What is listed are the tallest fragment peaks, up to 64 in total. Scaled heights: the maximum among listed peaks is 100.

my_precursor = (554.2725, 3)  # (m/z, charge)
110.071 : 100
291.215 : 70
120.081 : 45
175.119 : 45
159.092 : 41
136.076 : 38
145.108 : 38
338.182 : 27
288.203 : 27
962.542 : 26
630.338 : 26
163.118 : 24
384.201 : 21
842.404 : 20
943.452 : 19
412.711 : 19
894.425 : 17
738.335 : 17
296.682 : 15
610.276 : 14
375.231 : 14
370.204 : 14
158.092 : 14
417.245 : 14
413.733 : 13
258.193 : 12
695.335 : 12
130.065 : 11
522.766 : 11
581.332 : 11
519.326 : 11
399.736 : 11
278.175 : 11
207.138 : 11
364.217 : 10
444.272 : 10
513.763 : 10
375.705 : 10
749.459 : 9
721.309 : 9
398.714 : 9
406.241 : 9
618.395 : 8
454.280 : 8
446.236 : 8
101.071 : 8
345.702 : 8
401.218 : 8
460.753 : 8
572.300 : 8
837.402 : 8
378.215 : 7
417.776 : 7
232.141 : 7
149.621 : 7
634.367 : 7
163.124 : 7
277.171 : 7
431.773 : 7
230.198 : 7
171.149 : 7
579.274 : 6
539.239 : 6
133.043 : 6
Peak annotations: 175.12: y1 +R, 232.14: y2 +G, 539.24: y4 +C(cam)F, 610.28: y5 +A, 738.34: y6 +Q, 837.40: y7 +V, 894.43: y8 +G, 258.19: b1 +(itraq4)-L, 444.27: b2 +W, 630.34: b4 +AD, 384.20: b5²⁺ +H, 412.71: b6²⁺ +G, 158.09: y1-NH3, 721.31: y6-NH3, 230.20: a1, 101.07: imm(Q), 110.07: imm(H), 120.08: imm(F), 133.04: imm(C(cam)), 159.09: imm(W), 145.11: intact tag
Peptide call: (itraq4)-LWADHGVQAC(cam)FGR (99%)
Chemical formula: C71[13C]3H109N22[15N]O19S
Calculated mass: 1659.8062 Da
Precursor mass error: -6.3 ppm
Share of listed intensity explained: 44%
Bond coverage: 10 of 12
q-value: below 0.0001
From protein: Guanine nucleotide-binding protein G(i) subunit alpha-2 (Gnai2, P08752)
Order not shown by the fragments: A3-D4, C10-F11

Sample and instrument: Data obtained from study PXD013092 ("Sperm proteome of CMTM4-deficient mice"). Species sampled: Mus musculus. The sample: material: sperm; itraq mix: Cmtm4 knockout and wild type. The protease used was trypsin. The measurements were made on Q Exactive.